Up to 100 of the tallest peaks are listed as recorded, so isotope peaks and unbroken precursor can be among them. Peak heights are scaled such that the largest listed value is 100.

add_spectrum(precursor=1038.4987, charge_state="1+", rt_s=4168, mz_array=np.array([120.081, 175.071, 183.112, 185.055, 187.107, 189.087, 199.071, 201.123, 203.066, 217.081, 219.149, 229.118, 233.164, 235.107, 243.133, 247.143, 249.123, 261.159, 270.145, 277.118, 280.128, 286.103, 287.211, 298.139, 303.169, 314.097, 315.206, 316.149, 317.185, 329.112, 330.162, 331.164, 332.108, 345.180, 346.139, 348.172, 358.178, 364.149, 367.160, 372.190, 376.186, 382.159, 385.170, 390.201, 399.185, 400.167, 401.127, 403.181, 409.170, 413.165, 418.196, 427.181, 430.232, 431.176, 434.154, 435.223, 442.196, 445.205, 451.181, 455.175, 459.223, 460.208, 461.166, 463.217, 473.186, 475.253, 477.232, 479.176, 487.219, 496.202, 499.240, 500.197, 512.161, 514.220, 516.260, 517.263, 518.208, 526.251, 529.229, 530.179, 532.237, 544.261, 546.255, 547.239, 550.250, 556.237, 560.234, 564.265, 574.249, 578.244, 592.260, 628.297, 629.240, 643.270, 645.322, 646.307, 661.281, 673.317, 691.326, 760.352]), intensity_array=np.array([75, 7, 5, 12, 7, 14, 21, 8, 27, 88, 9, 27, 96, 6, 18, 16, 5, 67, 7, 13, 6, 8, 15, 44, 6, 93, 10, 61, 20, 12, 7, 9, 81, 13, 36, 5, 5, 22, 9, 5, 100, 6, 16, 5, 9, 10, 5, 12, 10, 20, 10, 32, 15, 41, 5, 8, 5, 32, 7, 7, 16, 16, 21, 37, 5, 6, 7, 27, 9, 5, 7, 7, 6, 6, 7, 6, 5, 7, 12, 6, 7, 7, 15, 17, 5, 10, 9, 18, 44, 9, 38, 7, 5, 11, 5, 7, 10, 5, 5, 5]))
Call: FLDSEVSEL
Estimated confidence: 99%
Also possible: none found
Molecular formula: C46H71N9O18; Monoisotopic mass: 1037.4917 Da; Error: -0.3 ppm; Explained intensity: 49%; Cleavages seen: 5 of 8; Protein match: Condensin complex subunit 3 (NCAPG, Q9BPX3); Residues: 699-707; Neutral mass: 1037.491 Da; Order taken from the database: F1-L2, S7-L9
What each peak is:
* 348.17 = y3
* 261.16 = b2
* 376.19 = b3
* 463.22 = b4
* 592.26 = b5
* 691.33 = b6
* 243.13 = y2-18
* 330.16 = y3-18
* 445.21 = b4-18
* 574.25 = b5-18
* 673.32 = b6-18
* 760.35 = b7-18
* 233.16 = a2
* 435.22 = a4
* 564.27 = a5
* 298.14 = LDS-18 internal
* 314.10 = DSE-18 internal
* 316.15 = LDS internal
* 332.11 = DSE internal
* 403.18 = SEVS internal
* 431.18 = DSEV internal
* 120.08 = imm(F)

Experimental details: The analysed material came from Homo sapiens. Cells lysed, HLA-I complexes immunoprecipitated with W6/32, peptides acid-eluted, RP-HPLC fractionated (odd/even pools without beta2-microglobulin), label-free LC-MS/MS on Orbitrap Fusion Lumos with de novo sequencing. Undigested sample; no protease applied. Instrument: Orbitrap Fusion Lumos.